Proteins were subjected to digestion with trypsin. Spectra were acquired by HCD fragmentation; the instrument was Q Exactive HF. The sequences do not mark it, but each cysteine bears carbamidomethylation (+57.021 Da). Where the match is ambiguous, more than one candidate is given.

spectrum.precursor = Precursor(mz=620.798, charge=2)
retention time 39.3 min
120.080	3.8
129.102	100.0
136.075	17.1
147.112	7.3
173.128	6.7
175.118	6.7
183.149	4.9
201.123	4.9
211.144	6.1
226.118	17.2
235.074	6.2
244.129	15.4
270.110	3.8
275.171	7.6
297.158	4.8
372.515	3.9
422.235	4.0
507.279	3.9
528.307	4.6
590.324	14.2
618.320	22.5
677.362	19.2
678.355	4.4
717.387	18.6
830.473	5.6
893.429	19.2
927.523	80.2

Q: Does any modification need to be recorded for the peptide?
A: Yes. Reportable: oxidation on M3.

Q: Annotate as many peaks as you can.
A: [(120.08, "imm(F)"), (129.10, "y1-H2O"), (147.11, "y1"), (173.13, "a2"), (201.12, "b2"), (275.17, "y2"), (422.24, "y3"), (590.32, "y5"), (677.36, "y6"), (893.43, "y8")]

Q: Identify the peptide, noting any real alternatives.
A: LSM(+15.99)SESPAFQK
Posterior probability: 99%

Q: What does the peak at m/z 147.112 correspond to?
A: The ion y1 accounts for m/z 147.112: the last residue (K), charge 1+.

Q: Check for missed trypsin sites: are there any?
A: Zero.